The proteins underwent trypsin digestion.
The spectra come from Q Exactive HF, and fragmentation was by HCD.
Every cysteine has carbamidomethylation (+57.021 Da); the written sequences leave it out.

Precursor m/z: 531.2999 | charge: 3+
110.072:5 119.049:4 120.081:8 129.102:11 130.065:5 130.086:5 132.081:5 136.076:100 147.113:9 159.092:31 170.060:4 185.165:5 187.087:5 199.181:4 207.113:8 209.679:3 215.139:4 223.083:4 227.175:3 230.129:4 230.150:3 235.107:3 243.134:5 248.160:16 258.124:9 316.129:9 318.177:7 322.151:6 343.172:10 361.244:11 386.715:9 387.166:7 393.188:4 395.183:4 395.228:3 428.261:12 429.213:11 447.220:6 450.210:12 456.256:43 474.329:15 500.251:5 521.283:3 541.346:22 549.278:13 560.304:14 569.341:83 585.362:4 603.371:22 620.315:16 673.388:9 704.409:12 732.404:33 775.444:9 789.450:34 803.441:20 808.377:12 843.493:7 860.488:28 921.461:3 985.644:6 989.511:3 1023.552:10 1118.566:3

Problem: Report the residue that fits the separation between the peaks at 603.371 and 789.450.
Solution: The distance between the peaks is 186.079, which fits the residue mass of tryptophan (W), 186.079.

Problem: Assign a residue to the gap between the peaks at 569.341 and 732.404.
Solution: Difference 163.063, in line with tyrosine (Y) (residue mass 163.063).

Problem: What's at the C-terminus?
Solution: It is lysine (K).

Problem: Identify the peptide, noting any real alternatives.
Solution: RDAILYAWELLTK
Estimated confidence: 99%

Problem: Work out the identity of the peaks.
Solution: 147.113 y1+; 248.160 y2+; 361.244 y3+; 474.329 y4+; 603.371 y5+; 789.450 y6+; 395.228 y6++; 860.488 y7+; 1023.552 y8+; 343.172 b3+; 456.256 b4+; 569.341 b5+; 732.404 b6+; 803.441 b7+; 1118.566 b9+; 129.102 y1-H2O+; 130.086 y1-NH3+; 230.150 y2-H2O+; 585.362 y5-H2O+; 386.715 y6-NH3++; 560.304 y9-NH3++; 428.261 a4+; 541.346 a5+; 704.409 a6+; 775.444 a7+; 199.181 IL-CO internal; 207.113 YA-CO internal; 215.139 LT internal; 227.175 IL internal; 230.129 AW-CO internal; 235.107 YA internal; 243.134 EL internal; 258.124 AW internal; 316.129 WE internal; 387.166 AWE internal; 429.213 WEL internal; 500.251 AWEL internal; 136.076 imm. Y; 159.092 imm. W

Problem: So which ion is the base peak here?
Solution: m/z: 136.076 | Ion: imm. Y | Description: the immonium ion of tyrosine

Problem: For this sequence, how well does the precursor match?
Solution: The calculated m/z comes out at 531.2996, for an error of +0.6 ppm.

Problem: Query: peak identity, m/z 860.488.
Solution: It is y7+ at m/z 860.488: the last 7 residues (AWELLTK), charge 1+.